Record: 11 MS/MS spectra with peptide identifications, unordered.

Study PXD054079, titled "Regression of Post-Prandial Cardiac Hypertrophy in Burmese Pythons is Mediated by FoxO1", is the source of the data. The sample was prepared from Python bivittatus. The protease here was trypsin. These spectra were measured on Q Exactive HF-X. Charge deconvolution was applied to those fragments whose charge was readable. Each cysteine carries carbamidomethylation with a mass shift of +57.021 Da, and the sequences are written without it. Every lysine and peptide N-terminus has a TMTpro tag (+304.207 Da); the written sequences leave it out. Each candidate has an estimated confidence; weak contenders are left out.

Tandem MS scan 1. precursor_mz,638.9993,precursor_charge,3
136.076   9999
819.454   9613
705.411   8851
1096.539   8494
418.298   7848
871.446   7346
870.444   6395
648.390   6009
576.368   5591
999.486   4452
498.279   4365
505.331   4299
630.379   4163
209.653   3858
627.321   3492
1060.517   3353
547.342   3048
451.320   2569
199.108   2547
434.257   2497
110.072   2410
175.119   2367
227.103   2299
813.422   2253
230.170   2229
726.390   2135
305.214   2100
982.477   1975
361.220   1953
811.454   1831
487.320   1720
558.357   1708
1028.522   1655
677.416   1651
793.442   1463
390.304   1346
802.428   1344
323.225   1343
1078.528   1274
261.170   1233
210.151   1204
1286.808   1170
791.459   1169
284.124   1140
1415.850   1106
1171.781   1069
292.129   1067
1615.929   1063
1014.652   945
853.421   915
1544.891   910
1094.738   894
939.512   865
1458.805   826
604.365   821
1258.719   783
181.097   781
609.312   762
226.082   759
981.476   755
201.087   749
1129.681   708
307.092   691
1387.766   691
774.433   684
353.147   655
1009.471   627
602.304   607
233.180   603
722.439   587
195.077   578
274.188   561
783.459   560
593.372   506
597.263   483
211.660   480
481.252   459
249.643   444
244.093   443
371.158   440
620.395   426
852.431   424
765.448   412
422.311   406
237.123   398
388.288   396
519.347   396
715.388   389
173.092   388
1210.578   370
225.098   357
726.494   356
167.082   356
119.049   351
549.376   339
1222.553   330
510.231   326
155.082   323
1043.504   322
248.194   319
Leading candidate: ISAENPEGSVEHSVR
Match probability: 99%
Interpreted peaks:
ion	m/z
y1 +R	175.12
y2 +V	274.19
y3 +S	361.22
y4 +H	498.28
y4++	249.64
y5 +E	627.32
y6 +V	726.39
y7 +S	813.42
y8 +G	870.44
y9 +E	999.49
y10 +P	1096.54
y11 +N	1210.58
b1 +I	418.30
b2 +S	505.33
b3 +A	576.37
b4 +E	705.41
b5 +N	819.45
y4-NH3	481.25
y5-H2O	609.31
y8-H2O	852.43
y8-NH3	853.42
y9-H2O	981.48
y10-H2O	1078.53
b2-H2O	487.32
b3-H2O	558.36
b5-NH3	802.43
b7-NH3	1028.52
a1	390.30
a4	677.42
a5	791.46
int. AE-CO	173.09
int. PE-CO	199.11
int. AE	201.09
int. HS	225.10
int. EN-H2O	226.08
int. PE	227.10
int. EN	244.09
int. PEG	284.12
int. PEGS	371.16
immonium H	110.07
cleaved tag	305.21

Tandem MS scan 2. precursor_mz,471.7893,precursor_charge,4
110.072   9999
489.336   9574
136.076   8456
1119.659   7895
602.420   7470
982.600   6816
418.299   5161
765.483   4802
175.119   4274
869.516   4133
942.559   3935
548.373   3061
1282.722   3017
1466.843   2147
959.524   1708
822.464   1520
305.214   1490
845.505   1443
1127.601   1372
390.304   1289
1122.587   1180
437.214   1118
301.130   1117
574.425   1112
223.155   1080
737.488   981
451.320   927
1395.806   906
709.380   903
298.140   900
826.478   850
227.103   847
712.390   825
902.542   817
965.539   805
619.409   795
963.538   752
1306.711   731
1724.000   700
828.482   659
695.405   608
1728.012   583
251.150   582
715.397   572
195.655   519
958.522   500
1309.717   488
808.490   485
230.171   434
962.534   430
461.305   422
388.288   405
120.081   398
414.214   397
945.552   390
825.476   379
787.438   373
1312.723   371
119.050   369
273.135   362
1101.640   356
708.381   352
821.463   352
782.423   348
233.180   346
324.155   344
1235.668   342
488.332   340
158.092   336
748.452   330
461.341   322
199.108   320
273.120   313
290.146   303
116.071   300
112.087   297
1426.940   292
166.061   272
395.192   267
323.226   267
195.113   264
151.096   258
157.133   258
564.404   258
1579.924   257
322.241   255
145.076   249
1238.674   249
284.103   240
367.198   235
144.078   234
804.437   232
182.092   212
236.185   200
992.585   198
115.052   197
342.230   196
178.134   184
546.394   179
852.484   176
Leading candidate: IALYHIKFDR
Match probability: 99%
Interpreted peaks:
ion	m/z
y1 +R	175.12
y2 +D	290.15
y3 +F	437.21
y4 +K	869.52
y5 +I	982.60
y6 +H	1119.66
y7 +Y	1282.72
y8 +L	1395.81
y9 +A	1466.84
b1 +I	418.30
b2 +A	489.34
b3 +L	602.42
b4 +Y	765.48
b5 +H	902.54
y1-NH3	158.09
y2-NH3	273.12
y4-NH3	852.48
y6-H2O	1101.64
a1	390.30
a2	461.34
a3	574.43
a4	737.49
int. HI-CO	223.16
int. HI	251.15
int. YH-CO	273.14
int. YH	301.13
int. LYH	414.21
int. IK	546.39
int. KFD	695.41
int. IKFD	808.49
immonium H	110.07
immonium R-NH3	112.09
immonium F	120.08
immonium Y	136.08
cleaved tag	305.21

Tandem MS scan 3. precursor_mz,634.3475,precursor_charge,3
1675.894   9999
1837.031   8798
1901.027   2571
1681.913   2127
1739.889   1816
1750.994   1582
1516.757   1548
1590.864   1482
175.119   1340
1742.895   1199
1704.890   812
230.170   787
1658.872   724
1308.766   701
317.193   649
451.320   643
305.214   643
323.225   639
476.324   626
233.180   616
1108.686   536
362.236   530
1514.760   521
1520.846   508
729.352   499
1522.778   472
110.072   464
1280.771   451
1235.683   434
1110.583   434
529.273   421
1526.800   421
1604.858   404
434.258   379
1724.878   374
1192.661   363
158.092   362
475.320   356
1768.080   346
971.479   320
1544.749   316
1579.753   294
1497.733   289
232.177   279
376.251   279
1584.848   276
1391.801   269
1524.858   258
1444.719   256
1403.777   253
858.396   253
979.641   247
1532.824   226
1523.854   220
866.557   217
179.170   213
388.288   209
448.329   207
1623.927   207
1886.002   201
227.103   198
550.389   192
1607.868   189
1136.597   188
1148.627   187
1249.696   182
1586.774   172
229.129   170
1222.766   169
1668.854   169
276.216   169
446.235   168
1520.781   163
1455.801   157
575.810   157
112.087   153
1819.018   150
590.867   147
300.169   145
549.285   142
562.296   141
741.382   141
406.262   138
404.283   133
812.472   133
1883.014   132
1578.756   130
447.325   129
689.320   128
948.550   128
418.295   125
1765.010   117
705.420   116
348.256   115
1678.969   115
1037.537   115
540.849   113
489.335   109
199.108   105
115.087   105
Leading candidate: EKLEAEM[Oxidation]EAAR
Match probability: 90%
Interpreted peaks:
ion	m/z
y1 +R	175.12
y3 +AA	317.19
y4 +E	446.24
b1 +E	434.26
b2 +K	866.56
b3 +L	979.64
b4 +E	1108.69
b6 +AE	1308.77
b7 +M[Oxidation]	1455.80
b8 +E	1584.85
y1-NH3	158.09
y2-NH3	229.13
y3-NH3	300.17
y5-CH4SO	529.27
y7-CH4SO	729.35
y8-CH4SO	858.40
y9-CH4SO	971.48
y10-CH4SO	1403.78
b7-CH4SO	1391.80
b8-CH4SO	1520.85
a1	406.26
a6	1280.77
precursor	1901.03
immonium R-NH3	112.09
cleaved tag	305.21

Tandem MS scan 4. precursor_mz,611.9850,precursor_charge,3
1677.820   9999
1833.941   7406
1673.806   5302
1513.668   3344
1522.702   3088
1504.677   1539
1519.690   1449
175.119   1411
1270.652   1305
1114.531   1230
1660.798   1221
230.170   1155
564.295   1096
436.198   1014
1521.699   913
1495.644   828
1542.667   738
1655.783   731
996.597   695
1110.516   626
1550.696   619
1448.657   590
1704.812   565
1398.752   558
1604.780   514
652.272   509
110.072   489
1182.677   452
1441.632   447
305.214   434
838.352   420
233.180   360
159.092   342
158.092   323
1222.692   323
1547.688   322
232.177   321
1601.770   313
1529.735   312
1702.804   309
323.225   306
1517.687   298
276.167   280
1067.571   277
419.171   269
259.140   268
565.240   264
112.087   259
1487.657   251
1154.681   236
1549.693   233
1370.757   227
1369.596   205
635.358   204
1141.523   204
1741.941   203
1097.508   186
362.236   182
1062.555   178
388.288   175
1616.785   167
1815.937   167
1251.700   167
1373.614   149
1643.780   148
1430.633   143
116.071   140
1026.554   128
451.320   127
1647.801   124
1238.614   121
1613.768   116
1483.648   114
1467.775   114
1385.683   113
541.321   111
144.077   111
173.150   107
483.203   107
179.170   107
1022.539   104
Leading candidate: GSDKWSECTR
Match probability: 99%
Interpreted peaks:
ion	m/z
y1 +R	175.12
y2 +T	276.17
y3 +C	436.20
y4 +E	565.24
y5 +S	652.27
y6 +W	838.35
y7 +K	1270.65
y8 +D	1385.68
b1 +G	362.24
b3 +SD	564.30
b4 +K	996.60
b5 +W	1182.68
b6++ +S	635.36
b7 +E	1398.75
y1-NH3	158.09
y2-NH3	259.14
y3-NH3	419.17
b6-H2O	1251.70
a5	1154.68
a7	1370.76
precursor	1833.94
immonium R-NH3	112.09
immonium W	159.09
cleaved tag	305.21

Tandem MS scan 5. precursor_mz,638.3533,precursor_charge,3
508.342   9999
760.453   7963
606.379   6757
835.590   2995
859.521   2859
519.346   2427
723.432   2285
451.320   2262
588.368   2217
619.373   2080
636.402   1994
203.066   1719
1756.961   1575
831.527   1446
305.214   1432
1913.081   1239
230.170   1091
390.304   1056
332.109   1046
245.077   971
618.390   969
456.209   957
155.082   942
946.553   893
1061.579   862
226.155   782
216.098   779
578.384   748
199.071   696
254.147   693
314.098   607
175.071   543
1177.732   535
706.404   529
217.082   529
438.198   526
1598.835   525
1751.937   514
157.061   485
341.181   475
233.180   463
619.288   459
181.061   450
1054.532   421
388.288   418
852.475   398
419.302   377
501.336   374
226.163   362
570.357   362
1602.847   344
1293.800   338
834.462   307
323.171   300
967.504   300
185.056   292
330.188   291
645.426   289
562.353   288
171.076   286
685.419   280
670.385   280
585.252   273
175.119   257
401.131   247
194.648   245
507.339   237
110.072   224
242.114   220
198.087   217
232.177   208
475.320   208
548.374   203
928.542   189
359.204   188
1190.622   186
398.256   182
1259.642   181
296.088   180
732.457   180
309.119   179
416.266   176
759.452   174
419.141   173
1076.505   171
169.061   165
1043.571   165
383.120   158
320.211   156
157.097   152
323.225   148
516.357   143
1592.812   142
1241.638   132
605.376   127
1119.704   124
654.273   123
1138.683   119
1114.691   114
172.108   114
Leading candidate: ITSPGVSDESQGK
Match probability: 99%
Interpreted peaks:
ion	m/z
y1 +K	451.32
y1++	226.16
y2 +G	508.34
y3 +Q	636.40
y4 +S	723.43
y5 +E	852.48
y6 +D	967.50
y7 +S	1054.53
b2 +IT	519.35
b3 +S	606.38
b5 +PG	760.45
b6 +V	859.52
b7 +S	946.55
b8 +D	1061.58
b9 +E	1190.62
y3-H2O	618.39
y3-NH3	619.37
y4-NH3	706.40
y5-H2O	834.46
b2-H2O	501.34
b3-H2O	588.37
b4-H2O	685.42
b7-H2O	928.54
b8-H2O	1043.57
b10-H2O	1259.64
a1	390.30
a3	578.38
a5	732.46
a6	831.53
int. PG	155.08
int. GV	157.10
int. SD-CO	175.07
int. SD-H2O	185.06
int. SQ-H2O	198.09
int. ES-H2O	199.07
int. SD	203.07
int. SQ	216.10
int. ES	217.08
int. SPG	242.11
int. DE	245.08
int. SDE-H2O	314.10
int. SDE	332.11
int. SPGV	341.18
int. SDES	419.14
int. PGVSD	456.21
int. PGVSDE	585.25
cleaved tag	305.21

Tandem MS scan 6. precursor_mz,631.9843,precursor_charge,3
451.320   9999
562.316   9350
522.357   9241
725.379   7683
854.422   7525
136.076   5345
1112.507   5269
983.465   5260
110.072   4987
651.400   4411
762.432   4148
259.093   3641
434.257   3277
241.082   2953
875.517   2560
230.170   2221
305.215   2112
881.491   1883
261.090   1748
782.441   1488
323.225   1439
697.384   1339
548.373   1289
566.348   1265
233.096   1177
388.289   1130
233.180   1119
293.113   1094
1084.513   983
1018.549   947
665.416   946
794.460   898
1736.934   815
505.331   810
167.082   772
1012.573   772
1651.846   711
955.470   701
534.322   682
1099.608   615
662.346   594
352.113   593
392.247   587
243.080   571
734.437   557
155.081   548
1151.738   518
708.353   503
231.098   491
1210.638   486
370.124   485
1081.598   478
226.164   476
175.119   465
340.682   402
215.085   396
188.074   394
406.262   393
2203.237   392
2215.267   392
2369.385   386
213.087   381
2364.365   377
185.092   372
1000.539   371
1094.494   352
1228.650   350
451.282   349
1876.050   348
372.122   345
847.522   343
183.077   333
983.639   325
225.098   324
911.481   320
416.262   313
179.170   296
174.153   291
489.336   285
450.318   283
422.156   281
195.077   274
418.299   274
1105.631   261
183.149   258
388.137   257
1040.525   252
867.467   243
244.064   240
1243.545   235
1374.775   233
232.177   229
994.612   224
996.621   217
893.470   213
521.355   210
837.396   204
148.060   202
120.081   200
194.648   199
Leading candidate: EQYEEEMEAK
Match probability: 99%
Interpreted peaks:
ion	m/z
y1 +K	451.32
y1++	226.16
y2 +A	522.36
y3 +E	651.40
y4 +M	782.44
y5 +E	911.48
y6 +E	1040.53
b1 +E	434.26
b2 +Q	562.32
b3 +Y	725.38
b4 +E	854.42
b5 +E	983.47
b6 +E	1112.51
b7 +M	1243.55
y2-NH3	505.33
y5-H2O	893.47
b3-NH3	708.35
b4-NH3	837.40
b6-H2O	1094.49
a1	406.26
a2	534.32
a3	697.38
a5	955.47
a6	1084.51
int. EE-CO	231.10
int. EM-CO	233.10
int. EE-H2O	241.08
int. EM-H2O	243.08
int. EE	259.09
int. EM	261.09
int. YE	293.11
int. EEE-H2O	370.12
int. EEE	388.14
int. YEE	422.16
immonium Y	136.08
cleaved tag	305.22

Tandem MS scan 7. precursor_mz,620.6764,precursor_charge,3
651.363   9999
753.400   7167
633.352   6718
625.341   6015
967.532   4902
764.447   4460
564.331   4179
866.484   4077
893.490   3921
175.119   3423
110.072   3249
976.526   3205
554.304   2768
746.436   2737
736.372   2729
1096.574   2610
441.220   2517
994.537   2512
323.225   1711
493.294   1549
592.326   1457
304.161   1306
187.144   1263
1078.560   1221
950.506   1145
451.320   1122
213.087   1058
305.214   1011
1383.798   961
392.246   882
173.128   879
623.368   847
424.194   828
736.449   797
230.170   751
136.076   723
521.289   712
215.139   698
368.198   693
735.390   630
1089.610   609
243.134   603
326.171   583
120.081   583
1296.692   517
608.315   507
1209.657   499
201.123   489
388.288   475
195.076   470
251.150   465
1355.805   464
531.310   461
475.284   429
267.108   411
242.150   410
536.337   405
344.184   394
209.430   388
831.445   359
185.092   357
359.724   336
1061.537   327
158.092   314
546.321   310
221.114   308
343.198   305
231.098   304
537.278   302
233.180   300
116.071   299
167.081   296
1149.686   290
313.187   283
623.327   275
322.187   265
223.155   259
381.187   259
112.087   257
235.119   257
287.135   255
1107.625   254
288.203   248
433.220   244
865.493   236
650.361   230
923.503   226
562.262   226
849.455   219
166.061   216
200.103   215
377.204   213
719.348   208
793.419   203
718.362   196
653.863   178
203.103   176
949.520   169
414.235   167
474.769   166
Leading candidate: STASLETLQALHER
Match probability: 99%
Interpreted peaks:
ion	m/z
y1 +R	175.12
y2 +E	304.16
y3 +H	441.22
y3++	221.11
y4 +L	554.30
y5 +A	625.34
y6 +Q	753.40
y6++	377.20
y7 +L	866.48
y8 +T	967.53
y9 +E	1096.57
y10 +L	1209.66
y11 +S	1296.69
b1 +S	392.25
b2 +T	493.29
b3 +A	564.33
b4 +S	651.36
b5 +L	764.45
b6 +E	893.49
b7 +T	994.54
b8 +L	1107.63
y1-NH3	158.09
y2-NH3	287.14
y3-NH3	424.19
y4-NH3	537.28
y5-NH3	608.32
y6-H2O	735.39
y6-NH3	736.37
y6-H2O++	368.20
y7-NH3	849.46
y8-H2O	949.52
y8-NH3	950.51
y9-H2O	1078.56
b2-H2O	475.28
b3-H2O	546.32
b4-H2O	633.35
b5-H2O	746.44
b7-H2O	976.53
b8-H2O	1089.61
a3	536.34
a4	623.37
a5	736.45
a6	865.49
int. SL-CO	173.13
int. TL-CO	187.14
int. QA	200.10
int. SL	201.12
int. ET-CO	203.10
int. ET-H2O	213.09
int. TL	215.14
int. LH-CO	223.16
int. ET	231.10
int. LQ	242.15
int. LE	243.13
int. LH	251.15
int. HE	267.11
int. LQA	313.19
int. ALH	322.19
int. LET-H2O	326.17
int. TLQ	343.20
int. LET	344.18
int. TLQA	414.24
immonium H	110.07
immonium R-NH3	112.09
cleaved tag	305.21

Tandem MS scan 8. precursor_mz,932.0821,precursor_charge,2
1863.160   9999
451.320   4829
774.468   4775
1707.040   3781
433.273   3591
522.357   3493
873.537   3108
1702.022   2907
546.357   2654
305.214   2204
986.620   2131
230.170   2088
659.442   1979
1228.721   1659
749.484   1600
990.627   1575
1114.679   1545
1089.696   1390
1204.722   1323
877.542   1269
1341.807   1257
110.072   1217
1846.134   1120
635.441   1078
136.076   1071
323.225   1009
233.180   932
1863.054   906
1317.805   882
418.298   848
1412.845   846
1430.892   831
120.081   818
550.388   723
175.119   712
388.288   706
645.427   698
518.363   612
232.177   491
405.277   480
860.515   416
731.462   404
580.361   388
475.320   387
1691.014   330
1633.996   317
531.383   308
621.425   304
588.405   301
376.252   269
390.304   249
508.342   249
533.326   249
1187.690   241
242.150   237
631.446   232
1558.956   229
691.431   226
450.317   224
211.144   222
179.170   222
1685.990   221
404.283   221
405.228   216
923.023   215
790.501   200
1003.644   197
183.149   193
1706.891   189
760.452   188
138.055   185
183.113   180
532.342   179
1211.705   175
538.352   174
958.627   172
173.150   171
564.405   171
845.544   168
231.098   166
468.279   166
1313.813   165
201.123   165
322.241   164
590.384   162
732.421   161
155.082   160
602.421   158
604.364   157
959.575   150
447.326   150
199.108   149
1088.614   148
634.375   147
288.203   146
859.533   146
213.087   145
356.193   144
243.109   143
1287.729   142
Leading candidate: QIIDVLQNIAK
Match probability: 99%
Interpreted peaks:
ion	m/z
y1 +K	451.32
y2 +A	522.36
y3 +I	635.44
y4 +N	749.48
y5 +Q	877.54
y6 +L	990.63
y7 +V	1089.70
y8 +D	1204.72
y9 +I	1317.81
y10 +I	1430.89
b1 +Q	433.27
b2 +I	546.36
b3 +I	659.44
b4 +D	774.47
b5 +V	873.54
b6 +L	986.62
b7 +Q	1114.68
b8 +N	1228.72
b9 +I	1341.81
b10 +A	1412.85
y5-NH3	860.52
y8-NH3	1187.69
b8-NH3	1211.71
a1	405.28
a2	518.36
a3	631.45
a5	845.54
a6	958.63
a9	1313.81
precursor	1863.16
int. LQ	242.15
int. QN	243.11
int. LQN	356.19
cleaved tag	305.21

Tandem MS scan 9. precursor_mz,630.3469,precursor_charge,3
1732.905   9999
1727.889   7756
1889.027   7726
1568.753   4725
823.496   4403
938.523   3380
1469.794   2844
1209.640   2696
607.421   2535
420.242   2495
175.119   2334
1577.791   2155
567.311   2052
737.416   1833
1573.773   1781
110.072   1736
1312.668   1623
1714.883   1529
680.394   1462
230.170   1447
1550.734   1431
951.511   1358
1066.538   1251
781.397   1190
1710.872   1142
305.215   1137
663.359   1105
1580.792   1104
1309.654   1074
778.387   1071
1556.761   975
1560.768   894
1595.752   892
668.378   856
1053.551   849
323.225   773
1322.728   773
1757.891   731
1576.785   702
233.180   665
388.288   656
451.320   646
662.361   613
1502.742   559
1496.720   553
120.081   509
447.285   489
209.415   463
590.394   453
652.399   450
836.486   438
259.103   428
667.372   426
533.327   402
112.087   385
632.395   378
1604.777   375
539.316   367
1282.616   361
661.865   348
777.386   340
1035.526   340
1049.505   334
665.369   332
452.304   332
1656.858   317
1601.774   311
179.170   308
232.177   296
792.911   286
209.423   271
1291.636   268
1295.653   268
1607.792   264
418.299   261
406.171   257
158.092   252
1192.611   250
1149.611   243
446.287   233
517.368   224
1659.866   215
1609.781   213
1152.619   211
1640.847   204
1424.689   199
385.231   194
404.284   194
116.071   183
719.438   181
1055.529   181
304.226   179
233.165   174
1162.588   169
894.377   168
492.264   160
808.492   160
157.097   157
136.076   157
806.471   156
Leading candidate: DFIGVDDSEKR
Match probability: 99%
Interpreted peaks:
ion	m/z
y1 +R	175.12
y2 +K	607.42
y4 +SE	823.50
y5 +D	938.52
y6 +D	1053.55
y7 +V	1152.62
y8 +G	1209.64
y9 +I	1322.73
y9++	661.87
y10 +F	1469.79
b1 +D	420.24
b2 +F	567.31
b3 +I	680.39
b4 +G	737.42
b5 +V	836.49
b6 +D	951.51
b7 +D	1066.54
b9 +SE	1282.62
y1-NH3	158.09
y2-NH3	590.39
y3-NH3	719.44
y4-NH3	806.47
y8-NH3	1192.61
a2	539.32
a3	652.40
a5	808.49
precursor	1889.03
immonium R-NH3	112.09
immonium F	120.08
cleaved tag	305.22

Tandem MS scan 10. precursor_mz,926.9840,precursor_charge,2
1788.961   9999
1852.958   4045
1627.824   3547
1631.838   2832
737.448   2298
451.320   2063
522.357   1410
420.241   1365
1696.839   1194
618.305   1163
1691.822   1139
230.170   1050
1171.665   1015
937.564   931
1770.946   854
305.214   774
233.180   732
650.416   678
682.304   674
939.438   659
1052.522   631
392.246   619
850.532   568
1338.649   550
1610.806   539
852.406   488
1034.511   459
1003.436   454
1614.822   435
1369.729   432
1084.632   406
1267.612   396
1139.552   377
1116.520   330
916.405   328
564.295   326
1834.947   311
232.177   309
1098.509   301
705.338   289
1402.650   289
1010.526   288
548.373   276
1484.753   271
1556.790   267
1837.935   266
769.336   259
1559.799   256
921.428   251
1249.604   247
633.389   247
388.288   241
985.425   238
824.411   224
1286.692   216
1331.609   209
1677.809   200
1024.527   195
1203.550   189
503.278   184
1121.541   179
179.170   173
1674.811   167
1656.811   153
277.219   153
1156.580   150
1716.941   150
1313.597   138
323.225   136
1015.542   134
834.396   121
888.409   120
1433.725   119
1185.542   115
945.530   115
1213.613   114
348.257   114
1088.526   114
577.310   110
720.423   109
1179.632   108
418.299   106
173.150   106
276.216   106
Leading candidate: DM[Oxidation]DSFSISQAK
Match probability: 99%
Interpreted peaks:
ion	m/z
y1 +K	451.32
y2 +A	522.36
y3 +Q	650.42
y4 +S	737.45
y5 +I	850.53
y6 +S	937.56
y7 +F	1084.63
y8 +S	1171.67
y9 +D	1286.69
y10 +M[Oxidation]	1433.73
b1 +D	420.24
b3 +M[Oxidation]D	682.30
b4 +S	769.34
b5 +F	916.41
b6 +S	1003.44
b7 +I	1116.52
b8 +S	1203.55
b9 +Q	1331.61
b10 +A	1402.65
y3-NH3	633.39
y4-NH3	720.42
y10-CH4SO	1369.73
b2-CH4SO	503.28
b3-CH4SO	618.31
b4-CH4SO	705.34
b5-CH4SO	852.41
b6-CH4SO	939.44
b6-H2O	985.43
b7-CH4SO	1052.52
b7-H2O	1098.51
b8-CH4SO	1139.55
b8-H2O	1185.54
b9-CH4SO	1267.61
b9-H2O	1313.60
b10-CH4SO	1338.65
a1	392.25
a5	888.41
a7	1088.53
precursor	1852.96
cleaved tag	305.21

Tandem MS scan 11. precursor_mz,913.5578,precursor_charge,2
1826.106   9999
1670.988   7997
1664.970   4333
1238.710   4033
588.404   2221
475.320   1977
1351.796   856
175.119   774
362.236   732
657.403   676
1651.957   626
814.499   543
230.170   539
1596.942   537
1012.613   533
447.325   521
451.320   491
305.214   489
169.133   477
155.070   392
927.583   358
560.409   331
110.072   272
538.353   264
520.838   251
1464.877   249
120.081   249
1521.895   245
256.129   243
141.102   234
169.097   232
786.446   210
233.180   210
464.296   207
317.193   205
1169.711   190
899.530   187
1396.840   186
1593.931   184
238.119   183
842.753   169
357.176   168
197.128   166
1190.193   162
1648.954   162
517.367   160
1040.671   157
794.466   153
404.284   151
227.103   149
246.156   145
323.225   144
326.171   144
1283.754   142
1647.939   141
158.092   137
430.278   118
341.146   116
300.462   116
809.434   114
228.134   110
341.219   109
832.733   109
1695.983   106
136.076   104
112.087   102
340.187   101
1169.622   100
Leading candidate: GLLPEILENLLAAR
Match probability: 99%
Interpreted peaks:
ion	m/z
y1 +R	175.12
y2 +A	246.16
y3 +A	317.19
y4 +L	430.28
y6 +NL	657.40
y7 +E	786.45
y8 +L	899.53
y9 +I	1012.61
y11 +PE	1238.71
y12 +L	1351.80
y13 +L	1464.88
b1 +G	362.24
b2 +L	475.32
b3 +L	588.40
b5 +PE	814.50
b6 +I	927.58
b7 +L	1040.67
b8 +E	1169.71
b9 +N	1283.75
b10 +L	1396.84
y1-NH3	158.09
a2	447.33
a3	560.41
precursor	1826.11
int. LPE	340.19
int. NLL	341.22
int. LEN	357.18
immonium R-NH3	112.09
cleaved tag	305.21